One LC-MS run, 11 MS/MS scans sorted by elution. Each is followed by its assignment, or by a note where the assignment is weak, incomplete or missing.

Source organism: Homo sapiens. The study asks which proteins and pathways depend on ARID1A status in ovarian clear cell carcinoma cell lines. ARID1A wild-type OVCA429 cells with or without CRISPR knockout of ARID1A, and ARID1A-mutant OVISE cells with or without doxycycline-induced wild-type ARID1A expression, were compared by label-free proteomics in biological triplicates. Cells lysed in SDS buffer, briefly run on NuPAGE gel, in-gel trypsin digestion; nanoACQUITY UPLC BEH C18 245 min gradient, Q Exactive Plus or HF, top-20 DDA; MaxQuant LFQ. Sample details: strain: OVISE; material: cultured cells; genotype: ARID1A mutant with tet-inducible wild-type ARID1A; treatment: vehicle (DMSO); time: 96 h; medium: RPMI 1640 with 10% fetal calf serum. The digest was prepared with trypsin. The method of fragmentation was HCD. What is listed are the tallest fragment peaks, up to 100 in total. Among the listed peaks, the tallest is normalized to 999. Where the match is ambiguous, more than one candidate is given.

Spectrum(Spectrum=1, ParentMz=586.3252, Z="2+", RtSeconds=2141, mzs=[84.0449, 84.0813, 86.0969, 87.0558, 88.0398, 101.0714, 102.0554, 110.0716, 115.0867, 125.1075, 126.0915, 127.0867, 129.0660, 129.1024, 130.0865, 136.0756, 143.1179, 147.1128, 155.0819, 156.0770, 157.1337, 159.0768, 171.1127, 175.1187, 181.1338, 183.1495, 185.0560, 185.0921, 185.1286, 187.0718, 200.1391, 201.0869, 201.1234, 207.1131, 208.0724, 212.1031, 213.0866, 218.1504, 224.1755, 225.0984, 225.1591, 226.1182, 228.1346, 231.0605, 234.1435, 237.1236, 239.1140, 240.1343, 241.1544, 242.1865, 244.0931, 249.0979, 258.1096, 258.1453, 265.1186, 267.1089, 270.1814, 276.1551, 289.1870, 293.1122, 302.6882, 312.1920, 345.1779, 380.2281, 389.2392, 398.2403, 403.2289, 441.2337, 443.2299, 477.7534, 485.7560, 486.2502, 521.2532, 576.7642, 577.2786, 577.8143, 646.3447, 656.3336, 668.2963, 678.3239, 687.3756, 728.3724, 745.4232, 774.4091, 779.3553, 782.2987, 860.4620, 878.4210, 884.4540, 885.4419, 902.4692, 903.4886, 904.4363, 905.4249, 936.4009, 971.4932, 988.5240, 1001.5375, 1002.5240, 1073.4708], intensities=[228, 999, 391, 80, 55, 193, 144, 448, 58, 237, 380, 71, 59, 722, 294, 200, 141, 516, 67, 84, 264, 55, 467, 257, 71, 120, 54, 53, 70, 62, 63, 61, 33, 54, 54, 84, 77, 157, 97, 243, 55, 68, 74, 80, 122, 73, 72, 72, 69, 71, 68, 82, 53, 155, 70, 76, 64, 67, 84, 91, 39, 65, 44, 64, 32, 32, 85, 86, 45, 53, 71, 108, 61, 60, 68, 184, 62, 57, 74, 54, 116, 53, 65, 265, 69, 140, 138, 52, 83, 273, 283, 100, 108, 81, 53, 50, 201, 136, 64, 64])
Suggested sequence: (+42.01)-KVQSGNINAAK, very strong
From protein: T-complex protein 1 subunit gamma (CCT3, P49368); Order taken from the database: G5-N6
Peaks accounted for:
immonium Q-NH3 84.0449
immonium K-NH3 84.0813
immonium L/I 86.0969
immonium N 87.0558
immonium Q 101.0714
y1-H2O 129.1024
y1-NH3 130.0865
a1 143.1179
y1 147.1128
b1 171.1127
y2-H2O 200.1391
y2-NH3 201.1234
y2 218.1504
a2 242.1865
b2 270.1814
y3 289.1870
b3-H2O 380.2281
b3 398.2403
y4 403.2289
b9++ 477.7534
parent-NH3++ 577.8143
b6 656.3336
y7 687.3756
y8 774.4091
y9-H2O 884.4540
y9-NH3 885.4419
y9 902.4692
y10 1001.5375

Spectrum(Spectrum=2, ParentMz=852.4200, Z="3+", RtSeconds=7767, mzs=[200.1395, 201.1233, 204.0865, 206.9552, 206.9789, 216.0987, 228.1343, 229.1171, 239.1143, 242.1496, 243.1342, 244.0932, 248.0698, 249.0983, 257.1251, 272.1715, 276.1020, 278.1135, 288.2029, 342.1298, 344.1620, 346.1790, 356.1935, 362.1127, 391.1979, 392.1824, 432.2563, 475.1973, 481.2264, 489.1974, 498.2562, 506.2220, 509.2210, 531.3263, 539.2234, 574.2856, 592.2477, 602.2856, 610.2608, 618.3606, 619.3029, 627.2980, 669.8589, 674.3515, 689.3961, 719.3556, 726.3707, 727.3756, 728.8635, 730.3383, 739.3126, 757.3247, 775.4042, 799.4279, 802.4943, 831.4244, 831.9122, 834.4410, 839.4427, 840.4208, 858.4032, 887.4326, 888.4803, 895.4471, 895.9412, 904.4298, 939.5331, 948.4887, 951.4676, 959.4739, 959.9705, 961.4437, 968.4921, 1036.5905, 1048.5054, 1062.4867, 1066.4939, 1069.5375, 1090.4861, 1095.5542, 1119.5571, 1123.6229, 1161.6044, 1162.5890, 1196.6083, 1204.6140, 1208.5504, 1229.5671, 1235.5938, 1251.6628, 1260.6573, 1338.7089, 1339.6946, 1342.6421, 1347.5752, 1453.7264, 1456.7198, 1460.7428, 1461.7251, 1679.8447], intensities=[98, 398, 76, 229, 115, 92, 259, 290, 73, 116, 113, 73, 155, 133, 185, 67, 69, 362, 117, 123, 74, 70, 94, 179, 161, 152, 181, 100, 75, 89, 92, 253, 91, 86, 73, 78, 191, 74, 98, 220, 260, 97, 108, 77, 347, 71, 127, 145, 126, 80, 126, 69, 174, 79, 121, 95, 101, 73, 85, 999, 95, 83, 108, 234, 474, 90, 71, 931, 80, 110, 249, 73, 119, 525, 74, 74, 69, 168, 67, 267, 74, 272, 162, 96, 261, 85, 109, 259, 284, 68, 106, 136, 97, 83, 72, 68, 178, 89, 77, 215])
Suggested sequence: DIYNLQQPEDSQSPHLASVGSLR at M+1, moderate; or DIYNLQQ(+0.98)PEDSQSPHLASVGSLR, very weak
From protein: Beta/gamma crystallin domain-containing protein 2 (CRYBG2, Q8N1P7)
Peaks accounted for for the leading candidate:
internal NL-CO 200.1395
a2 201.1233
internal SQ 216.0987
internal NL 228.1343
b2 229.1171
internal LQ 242.1496
internal QQ 257.1251
internal YN 278.1135
y2 288.2029
internal PED 342.1298
internal NLQ 356.1935
internal IYN 391.1979
b3 392.1824
y4 432.2563
b4-NH3 489.1974
b4 506.2220
y5 531.3263
b5-NH3 602.2856
y6 618.3606
b5 619.3029
y13++ 669.8589
y7 689.3961
y14++ 727.3756
b6-NH3 730.3383
y16-H2O++ 831.4244
y16-NH3++ 831.9122
y16++ 840.4208
b7-NH3 858.4032
y17-H2O++ 895.4471
y17-NH3++ 895.9412
y9 939.5331
y18-H2O++ 959.4739
y18-NH3++ 959.9705
y18++ 968.4921
y10 1036.5905
y11 1123.6229
y12 1251.6628
y13 1338.7089
y14 1453.7264
y16 1679.8447

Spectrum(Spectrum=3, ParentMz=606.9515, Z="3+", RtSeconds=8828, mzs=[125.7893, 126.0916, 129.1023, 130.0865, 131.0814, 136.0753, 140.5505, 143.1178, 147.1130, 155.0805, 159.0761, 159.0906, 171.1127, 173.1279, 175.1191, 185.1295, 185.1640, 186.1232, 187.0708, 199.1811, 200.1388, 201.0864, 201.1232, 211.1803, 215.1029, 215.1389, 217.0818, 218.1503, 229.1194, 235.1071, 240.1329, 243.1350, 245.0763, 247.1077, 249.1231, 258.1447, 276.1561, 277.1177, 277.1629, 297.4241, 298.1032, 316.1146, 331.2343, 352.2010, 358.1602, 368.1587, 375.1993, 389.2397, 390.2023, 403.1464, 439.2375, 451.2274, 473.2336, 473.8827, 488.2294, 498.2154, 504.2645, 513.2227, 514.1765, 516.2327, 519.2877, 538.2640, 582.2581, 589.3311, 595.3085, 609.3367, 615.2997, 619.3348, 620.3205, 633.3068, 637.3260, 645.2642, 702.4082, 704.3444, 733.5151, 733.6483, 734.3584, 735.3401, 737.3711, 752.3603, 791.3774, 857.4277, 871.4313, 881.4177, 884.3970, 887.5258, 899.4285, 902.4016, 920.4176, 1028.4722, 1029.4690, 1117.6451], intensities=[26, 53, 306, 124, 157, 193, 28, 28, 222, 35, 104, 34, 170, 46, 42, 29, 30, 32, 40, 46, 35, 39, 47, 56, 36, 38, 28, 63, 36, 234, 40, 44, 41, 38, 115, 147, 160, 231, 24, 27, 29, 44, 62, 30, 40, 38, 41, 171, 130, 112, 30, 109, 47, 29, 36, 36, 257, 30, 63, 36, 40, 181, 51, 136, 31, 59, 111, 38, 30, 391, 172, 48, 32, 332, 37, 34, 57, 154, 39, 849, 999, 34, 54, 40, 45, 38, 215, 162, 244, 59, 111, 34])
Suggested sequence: (+42.01)-KFGYVDFESAEDLEK, very strong
From protein: Nucleolin (NCL, P19338); Order taken from the database: F2-G3
Peaks accounted for:
y1-H2O 129.1023
y1-NH3 130.0865
internal SA-CO 131.0814
immonium Y 136.0753
a1 143.1178
y1 147.1130
internal SA 159.0761
b1 171.1127
internal AE 201.0864
internal DL-CO 201.1232
internal VD 215.1029
internal LE-CO 215.1389
internal ES 217.0818
internal DL 229.1194
internal LE 243.1350
internal ED 245.0763
internal FE-CO 249.1231
y2-H2O 258.1447
y2 276.1561
internal FE 277.1177
internal AED-H2O 298.1032
internal AED 316.1146
internal EDL 358.1602
internal FGY 368.1587
b3 375.1993
y3 389.2397
internal SAED 403.1464
y4 504.2645
b4 538.2640
a5 609.3367
y5-H2O 615.2997
y5 633.3068
b5 637.3260
y6 704.3444
b6-H2O 734.3584
b6-NH3 735.3401
b6 752.3603
y7 791.3774
a7 871.4313
b7-H2O 881.4177
b7 899.4285
y8-H2O 902.4016
y8 920.4176
b8 1028.4722

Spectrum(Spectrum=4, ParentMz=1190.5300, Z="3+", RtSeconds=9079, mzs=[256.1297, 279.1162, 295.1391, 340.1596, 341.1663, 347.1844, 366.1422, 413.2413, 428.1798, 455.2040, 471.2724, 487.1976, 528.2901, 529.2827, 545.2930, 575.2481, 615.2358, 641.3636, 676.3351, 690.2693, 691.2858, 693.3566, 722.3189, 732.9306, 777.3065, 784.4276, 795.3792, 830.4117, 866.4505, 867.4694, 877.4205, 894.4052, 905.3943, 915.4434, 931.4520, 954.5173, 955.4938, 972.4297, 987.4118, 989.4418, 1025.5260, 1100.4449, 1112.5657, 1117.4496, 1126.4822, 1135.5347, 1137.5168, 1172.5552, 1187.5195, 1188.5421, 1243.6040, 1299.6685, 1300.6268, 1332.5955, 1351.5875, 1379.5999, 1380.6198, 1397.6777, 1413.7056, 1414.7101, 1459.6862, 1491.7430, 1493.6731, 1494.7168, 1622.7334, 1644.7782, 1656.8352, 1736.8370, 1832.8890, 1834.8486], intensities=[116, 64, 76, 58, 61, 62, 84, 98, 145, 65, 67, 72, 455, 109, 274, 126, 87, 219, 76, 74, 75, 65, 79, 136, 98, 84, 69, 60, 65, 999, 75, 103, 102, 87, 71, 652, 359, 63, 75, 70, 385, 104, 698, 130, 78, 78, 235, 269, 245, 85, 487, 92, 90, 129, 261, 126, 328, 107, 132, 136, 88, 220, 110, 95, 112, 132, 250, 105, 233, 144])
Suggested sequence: GAEQDNPNQYSWGENYAGSSGLMSASPELGPAQR at M+1, moderate; or GAEQDNPNQYSWGEN(+0.98)YAGSSGLMSASPELGPAQR, very weak
From protein: 4'-phosphopantetheine phosphatase (PANK4, Q9NVE7)
Peaks accounted for for the leading candidate:
y5-NH3++ 256.1297
internal PNQ 340.1596
y4 471.2724
y5 528.2901
b6 615.2358
y6 641.3636
y8 867.4694
y19-NH3++ 931.4520
y9 954.5173
y10 1025.5260
b10-NH3 1100.4449
y11 1112.5657
b10 1117.4496
y12 1243.6040
y14 1413.7056
y14 13C 1414.7101
y17 1644.7782

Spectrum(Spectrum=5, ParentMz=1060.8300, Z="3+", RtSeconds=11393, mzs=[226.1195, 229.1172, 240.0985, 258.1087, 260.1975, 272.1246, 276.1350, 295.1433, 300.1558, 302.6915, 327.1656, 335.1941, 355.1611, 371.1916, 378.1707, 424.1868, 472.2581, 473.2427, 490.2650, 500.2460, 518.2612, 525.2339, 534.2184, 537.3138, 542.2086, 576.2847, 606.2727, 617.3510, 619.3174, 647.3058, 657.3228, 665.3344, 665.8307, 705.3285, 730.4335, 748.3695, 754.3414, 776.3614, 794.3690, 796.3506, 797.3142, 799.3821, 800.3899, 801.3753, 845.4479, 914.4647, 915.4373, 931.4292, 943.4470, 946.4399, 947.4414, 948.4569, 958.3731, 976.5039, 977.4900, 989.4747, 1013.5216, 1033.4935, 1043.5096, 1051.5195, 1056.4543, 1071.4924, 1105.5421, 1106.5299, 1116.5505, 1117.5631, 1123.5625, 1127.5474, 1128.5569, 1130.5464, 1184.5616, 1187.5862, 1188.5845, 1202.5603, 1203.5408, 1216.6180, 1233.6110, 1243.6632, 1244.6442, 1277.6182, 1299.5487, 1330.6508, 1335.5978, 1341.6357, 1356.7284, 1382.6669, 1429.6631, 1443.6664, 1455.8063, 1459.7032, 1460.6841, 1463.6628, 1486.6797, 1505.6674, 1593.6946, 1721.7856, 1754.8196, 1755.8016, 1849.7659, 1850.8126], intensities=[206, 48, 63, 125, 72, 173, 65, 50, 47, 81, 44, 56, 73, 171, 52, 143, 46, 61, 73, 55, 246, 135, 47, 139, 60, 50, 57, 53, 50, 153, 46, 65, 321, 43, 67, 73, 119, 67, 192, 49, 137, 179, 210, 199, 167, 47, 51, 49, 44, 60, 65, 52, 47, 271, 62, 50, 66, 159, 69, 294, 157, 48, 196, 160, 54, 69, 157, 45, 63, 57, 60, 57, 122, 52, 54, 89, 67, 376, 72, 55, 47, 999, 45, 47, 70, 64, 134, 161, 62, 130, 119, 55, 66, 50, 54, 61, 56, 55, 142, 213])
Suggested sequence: FGAEELFKEPEGEEQEPQEMDIDEILK at M+1, strong
From protein: Chromodomain-helicase-DNA-binding protein 1 (CHD1, O14646); Order taken from the database: F1-A3, K8-E9, P10-E11, G12-E13, E14-Q15, D23-I25, L26-K27
Peaks accounted for:
internal GAE-H2O 240.0985
internal GAE 258.1087
y2 260.1975
b3 276.1350
internal QEP 355.1611
b5 534.2184
internal PEGEE 542.2086
y5 617.3510
b6 647.3058
y11-NH3++ 657.3228
y11++ 665.8307
y6 730.4335
b7-H2O 776.3614
b7 794.3690
y7 845.4479
y8 976.5039
b9-H2O 1033.4935
b9 1051.5195
y18-NH3++ 1056.4543
y9 1105.5421
b10-H2O 1130.5464
y20-H2O++ 1184.5616
y10 1233.6110
b11 1277.6182
y11 1330.6508
y24-H2O++ 1443.6664
y12 1459.7032
b13 1463.6628

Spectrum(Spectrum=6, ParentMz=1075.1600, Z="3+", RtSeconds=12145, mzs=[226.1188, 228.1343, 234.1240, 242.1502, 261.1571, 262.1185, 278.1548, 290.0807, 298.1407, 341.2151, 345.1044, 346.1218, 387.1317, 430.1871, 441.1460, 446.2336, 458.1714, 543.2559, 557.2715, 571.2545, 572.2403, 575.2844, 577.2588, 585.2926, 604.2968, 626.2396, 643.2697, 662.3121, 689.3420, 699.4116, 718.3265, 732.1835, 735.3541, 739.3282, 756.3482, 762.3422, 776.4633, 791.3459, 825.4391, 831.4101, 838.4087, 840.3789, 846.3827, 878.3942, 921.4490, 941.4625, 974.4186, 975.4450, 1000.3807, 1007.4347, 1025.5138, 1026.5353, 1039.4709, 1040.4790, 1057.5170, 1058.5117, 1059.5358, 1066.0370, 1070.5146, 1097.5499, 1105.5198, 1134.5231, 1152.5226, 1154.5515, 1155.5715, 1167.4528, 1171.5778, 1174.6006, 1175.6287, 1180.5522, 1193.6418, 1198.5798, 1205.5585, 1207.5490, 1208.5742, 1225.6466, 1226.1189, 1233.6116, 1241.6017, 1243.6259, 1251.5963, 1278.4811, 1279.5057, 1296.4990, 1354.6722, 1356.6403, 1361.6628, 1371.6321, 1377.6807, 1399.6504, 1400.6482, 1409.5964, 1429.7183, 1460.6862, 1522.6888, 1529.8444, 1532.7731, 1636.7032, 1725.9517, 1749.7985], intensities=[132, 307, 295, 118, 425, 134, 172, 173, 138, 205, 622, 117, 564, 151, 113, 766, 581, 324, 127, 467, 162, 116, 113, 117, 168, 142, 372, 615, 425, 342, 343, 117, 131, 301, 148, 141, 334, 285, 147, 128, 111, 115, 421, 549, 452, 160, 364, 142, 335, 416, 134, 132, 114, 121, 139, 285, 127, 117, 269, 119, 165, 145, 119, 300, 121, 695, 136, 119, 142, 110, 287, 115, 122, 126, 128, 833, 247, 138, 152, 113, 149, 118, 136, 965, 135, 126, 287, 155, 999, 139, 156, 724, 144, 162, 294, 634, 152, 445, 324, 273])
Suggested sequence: DDNINALTNC(+57.02)ITQLNLLEC(+57.02)ESESEGQNK at M+1, strong
From protein: Transport and Golgi organization protein 1 homolog (MIA3, Q5JRA6); Order taken from the database: D1-N3, I4-N5, T8-Q13, G25-Q26, N27-K28
Peaks accounted for:
y2 261.1571
b3 345.1044
y4 446.2336
y5-H2O 557.2715
b5 572.2403
y5 575.2844
b6-NH3 626.2396
b6 643.2697
y6 662.3121
b7-NH3 739.3282
b7 756.3482
y7 791.3459
b8-NH3 840.3789
y8 878.3942
y9 1007.4347
y10 1167.4528
y11-H2O 1278.4811
y11 1296.4990
y12 1409.5964
y13 1522.6888
y14 1636.7032
y15 1749.7985

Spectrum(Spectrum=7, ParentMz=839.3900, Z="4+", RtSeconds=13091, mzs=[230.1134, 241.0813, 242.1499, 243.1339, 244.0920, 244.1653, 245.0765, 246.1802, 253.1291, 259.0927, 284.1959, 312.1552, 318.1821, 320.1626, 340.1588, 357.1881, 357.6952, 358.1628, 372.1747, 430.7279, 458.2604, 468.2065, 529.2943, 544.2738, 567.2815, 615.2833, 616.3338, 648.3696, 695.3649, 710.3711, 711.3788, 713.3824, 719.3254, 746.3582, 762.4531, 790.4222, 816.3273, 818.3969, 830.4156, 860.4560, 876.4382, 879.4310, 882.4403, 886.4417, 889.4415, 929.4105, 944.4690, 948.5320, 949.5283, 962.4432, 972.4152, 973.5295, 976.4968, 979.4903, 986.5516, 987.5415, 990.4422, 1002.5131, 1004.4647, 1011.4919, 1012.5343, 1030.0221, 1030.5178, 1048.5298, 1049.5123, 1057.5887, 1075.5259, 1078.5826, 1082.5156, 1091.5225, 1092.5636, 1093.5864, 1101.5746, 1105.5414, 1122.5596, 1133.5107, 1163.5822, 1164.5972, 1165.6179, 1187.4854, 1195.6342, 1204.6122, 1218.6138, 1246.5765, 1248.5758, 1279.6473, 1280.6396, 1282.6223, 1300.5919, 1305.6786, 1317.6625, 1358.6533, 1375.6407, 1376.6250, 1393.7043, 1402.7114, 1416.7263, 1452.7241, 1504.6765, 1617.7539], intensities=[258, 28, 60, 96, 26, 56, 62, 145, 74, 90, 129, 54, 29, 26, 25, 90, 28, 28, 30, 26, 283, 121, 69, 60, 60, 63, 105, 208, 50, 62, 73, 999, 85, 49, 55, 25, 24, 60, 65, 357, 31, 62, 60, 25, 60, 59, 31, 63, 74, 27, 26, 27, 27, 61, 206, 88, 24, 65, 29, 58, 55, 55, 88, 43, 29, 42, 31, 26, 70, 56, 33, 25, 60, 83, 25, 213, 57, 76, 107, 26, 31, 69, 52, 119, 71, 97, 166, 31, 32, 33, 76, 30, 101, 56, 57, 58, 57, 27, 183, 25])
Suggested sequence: IGFPETTEEELEEIASENSDC(+57.02)IFPSAPDVK at M+1, moderate; or IGFPETTEEELEEIASEN(+0.98)SDC(+57.02)IFPSAPDVK, very weak
The 1 Da shift has two readings: isotope or deamidation.
From protein: Serine-threonine kinase receptor-associated protein (STRAP, Q9Y3F4)
Peaks accounted for for the leading candidate:
y2 246.1802
internal PDV 312.1552
b3 318.1821
y7++ 357.1881
internal EEL 372.1747
y8++ 430.7279
y4 458.2604
internal PSAPD 468.2065
y5 529.2943
b5 544.2738
y10++ 567.2815
y6 616.3338
y7-H2O 695.3649
y7 713.3824
b7 746.3582
y8 860.4560
y9 973.5295
b9 1004.4647
b10 1133.5107
b11 1246.5765
y11 1248.5758
b12 1375.6407
b13 1504.6765
b14 1617.7539

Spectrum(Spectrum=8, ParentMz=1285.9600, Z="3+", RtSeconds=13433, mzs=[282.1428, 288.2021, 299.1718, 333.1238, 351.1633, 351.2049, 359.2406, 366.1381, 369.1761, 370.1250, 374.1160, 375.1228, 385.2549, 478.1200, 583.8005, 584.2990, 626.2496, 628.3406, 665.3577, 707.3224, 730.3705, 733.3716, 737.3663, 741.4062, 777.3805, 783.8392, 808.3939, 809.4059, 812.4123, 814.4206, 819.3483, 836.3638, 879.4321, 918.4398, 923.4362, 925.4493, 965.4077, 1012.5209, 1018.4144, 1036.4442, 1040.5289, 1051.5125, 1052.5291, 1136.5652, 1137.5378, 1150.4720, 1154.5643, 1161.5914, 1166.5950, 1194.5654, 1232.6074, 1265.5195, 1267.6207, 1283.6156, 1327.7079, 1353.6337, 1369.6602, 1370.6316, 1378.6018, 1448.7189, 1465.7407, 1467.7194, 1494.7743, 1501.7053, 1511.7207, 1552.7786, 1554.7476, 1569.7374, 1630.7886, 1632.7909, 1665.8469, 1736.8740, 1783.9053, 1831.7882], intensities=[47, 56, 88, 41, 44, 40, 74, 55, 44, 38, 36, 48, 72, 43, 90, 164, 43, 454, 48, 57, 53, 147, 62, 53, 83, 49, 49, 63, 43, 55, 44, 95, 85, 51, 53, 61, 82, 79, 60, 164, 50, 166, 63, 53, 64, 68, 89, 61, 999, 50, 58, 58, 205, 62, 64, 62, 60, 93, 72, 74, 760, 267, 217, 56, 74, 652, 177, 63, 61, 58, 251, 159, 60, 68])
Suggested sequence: TLYEEAEEANDLSQQVANLAISPTTPGPTWPGDALR at M+1, weak; or TLYEEAEEANDLSQQ(+0.98)VANLAISPTTPGPTWPGDALR, very weak; or TLYEEAEEANDLSQ(+0.98)QVANLAISPTTPGPTWPGDALR, very weak; or TLYEEAEEANDLSQQVAN(+0.98)LAISPTTPGPTWPGDALR, very weak
From protein: Neurochondrin (NCDN, Q9UBB6)
Peaks accounted for for the leading candidate:
y2 288.2021
internal QVA 299.1718
y3 359.2406
y11++ 583.8005
y11++ 13C 584.2990
y6 628.3406
b6 707.3224
y14++ 733.3716
y7 814.4206
b7 836.3638
b8 965.4077
y9 1012.5209
b9 1036.4442
b10 1150.4720
y11 1166.5950
b11 1265.5195
b12 1378.6018
y14-NH3 1448.7189
y14 1465.7407
y15 1552.7786
y16 1665.8469
y17 1736.8740

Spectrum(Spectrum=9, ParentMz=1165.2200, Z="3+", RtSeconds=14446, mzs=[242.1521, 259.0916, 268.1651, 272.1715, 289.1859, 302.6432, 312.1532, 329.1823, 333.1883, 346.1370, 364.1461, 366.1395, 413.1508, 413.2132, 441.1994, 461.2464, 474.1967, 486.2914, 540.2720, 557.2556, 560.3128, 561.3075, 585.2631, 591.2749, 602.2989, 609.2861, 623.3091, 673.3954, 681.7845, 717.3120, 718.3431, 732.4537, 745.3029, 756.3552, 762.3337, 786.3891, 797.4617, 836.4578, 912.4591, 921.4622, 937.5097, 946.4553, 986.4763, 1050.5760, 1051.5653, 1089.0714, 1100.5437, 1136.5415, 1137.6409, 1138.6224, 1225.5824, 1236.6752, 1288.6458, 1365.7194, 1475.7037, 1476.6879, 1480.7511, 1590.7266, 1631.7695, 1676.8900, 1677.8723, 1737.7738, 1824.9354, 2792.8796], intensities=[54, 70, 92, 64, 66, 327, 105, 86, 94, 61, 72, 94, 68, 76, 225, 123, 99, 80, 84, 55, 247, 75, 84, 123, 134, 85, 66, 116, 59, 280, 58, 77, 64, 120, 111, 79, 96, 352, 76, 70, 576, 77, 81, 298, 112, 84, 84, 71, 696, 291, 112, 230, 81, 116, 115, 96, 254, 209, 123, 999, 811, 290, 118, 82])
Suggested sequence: ATIANMC(+57.02)PEYGATAAFFPVDEVSITYLVQTGR at M+1, strong
From protein: Cytoplasmic aconitate hydratase (ACO1, P21399); Order taken from the database: A1-M6, P8-F17, P18-V19, T30-R32
Peaks accounted for:
b3-H2O 268.1651
internal PVD 312.1532
internal VQT 329.1823
y3 333.1883
internal PVDE 441.1994
y4 461.2464
y5 560.3128
b6-NH3 585.2631
b6 602.2989
y6 673.3954
b7-NH3 745.3029
b7 762.3337
y7 836.4578
y8 937.5097
y9 1050.5760
y10 1137.6409
y11 1236.6752
y12 1365.7194
y13 1480.7511
y15 1676.8900

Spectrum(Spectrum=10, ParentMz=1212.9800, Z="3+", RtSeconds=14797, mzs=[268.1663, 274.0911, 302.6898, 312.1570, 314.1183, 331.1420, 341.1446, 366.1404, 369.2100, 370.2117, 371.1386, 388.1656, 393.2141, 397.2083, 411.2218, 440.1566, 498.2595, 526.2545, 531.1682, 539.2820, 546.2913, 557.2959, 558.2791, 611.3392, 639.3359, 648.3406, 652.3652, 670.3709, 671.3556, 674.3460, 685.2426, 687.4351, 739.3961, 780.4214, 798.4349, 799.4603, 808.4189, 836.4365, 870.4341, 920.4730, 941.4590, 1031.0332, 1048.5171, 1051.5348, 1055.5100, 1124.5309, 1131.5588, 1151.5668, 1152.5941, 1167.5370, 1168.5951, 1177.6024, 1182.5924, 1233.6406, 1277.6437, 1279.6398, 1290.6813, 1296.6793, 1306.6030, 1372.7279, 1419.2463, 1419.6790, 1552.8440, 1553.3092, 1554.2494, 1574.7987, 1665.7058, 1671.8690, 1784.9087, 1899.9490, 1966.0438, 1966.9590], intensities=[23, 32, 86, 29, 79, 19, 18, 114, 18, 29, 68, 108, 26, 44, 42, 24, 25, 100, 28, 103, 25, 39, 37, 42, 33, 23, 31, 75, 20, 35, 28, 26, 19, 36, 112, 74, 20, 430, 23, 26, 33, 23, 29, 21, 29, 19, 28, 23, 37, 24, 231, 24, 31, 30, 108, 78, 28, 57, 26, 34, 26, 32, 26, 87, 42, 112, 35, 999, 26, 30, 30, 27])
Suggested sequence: ELSVQLQPTDALLC(+57.02)VANLPPSLTQQQFEELVR, strong
From protein: Ribonucleoprotein PTB-binding 1 (RAVER1, Q8IY67); Order taken from the database: E1-Q5, P8-A11, L12-L18, S21-L22, T23-Q25, Q26-R32
Peaks accounted for:
b3-H2O 312.1570
internal C(+57.02)VA 331.1420
b4-H2O 411.2218
b5-H2O 539.2820
b5 557.2959
internal PTDALL 611.3392
y10++ 639.3359
b6-H2O 652.3652
b6 670.3709
y12++ 739.3961
b7-H2O 780.4214
b7 798.4349
y14++ 836.4365
y7 920.4730
b11 1182.5924
y10 1277.6437
y11-H2O 1372.7279
y13 1574.7987
y14 1671.8690
b18 1966.0438

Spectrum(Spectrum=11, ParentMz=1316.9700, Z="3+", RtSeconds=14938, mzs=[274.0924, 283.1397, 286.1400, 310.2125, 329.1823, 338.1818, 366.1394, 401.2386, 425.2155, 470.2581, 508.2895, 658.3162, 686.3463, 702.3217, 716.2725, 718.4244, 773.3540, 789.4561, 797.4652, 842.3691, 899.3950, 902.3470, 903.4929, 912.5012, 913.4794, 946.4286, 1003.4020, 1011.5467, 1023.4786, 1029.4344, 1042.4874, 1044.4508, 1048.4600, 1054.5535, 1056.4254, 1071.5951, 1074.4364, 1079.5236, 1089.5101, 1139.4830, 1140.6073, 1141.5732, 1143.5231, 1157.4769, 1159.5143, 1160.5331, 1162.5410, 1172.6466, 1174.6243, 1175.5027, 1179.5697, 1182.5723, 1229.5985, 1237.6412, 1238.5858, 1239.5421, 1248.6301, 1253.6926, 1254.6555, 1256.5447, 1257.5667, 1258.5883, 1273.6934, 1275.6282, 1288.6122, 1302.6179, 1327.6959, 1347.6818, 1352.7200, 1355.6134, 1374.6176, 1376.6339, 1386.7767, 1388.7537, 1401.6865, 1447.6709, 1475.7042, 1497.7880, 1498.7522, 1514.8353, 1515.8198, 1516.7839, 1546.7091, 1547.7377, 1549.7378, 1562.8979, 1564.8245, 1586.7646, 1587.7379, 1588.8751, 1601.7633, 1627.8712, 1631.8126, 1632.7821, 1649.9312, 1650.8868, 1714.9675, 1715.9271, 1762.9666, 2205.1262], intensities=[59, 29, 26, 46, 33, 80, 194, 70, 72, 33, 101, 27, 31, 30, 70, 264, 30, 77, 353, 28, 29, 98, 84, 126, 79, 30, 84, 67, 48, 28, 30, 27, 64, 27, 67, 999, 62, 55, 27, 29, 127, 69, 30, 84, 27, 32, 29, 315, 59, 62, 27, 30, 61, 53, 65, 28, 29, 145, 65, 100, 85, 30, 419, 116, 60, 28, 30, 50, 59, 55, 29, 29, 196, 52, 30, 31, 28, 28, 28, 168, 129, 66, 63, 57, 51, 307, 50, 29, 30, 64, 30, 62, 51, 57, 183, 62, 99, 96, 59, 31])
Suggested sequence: DAVEEGDWTATVVDQQDC(+57.02)TLSLQLTTPANAPIGLYR at M+1, weak; or DAVEEGDWTATVVDQQDC(+57.02)TLSLQ(+0.98)LTTPANAPIGLYR, very weak
Peaks accounted for for the leading candidate:
internal PAN 283.1397
b3 286.1400
internal SLQ 329.1823
y2 338.1818
y4 508.2895
b7 716.2725
y6 718.4244
y7 789.4561
b8 902.3470
y8 903.4929
b9 1003.4020
b10-H2O 1056.4254
y10 1071.5951
b10 1074.4364
b11-H2O 1157.4769
y11 1172.6466
b12-H2O 1256.5447
y12 1273.6934
b13-H2O 1355.6134
y13 1386.7767
y14-NH3 1497.7880
y14 1514.8353
y16 1714.9675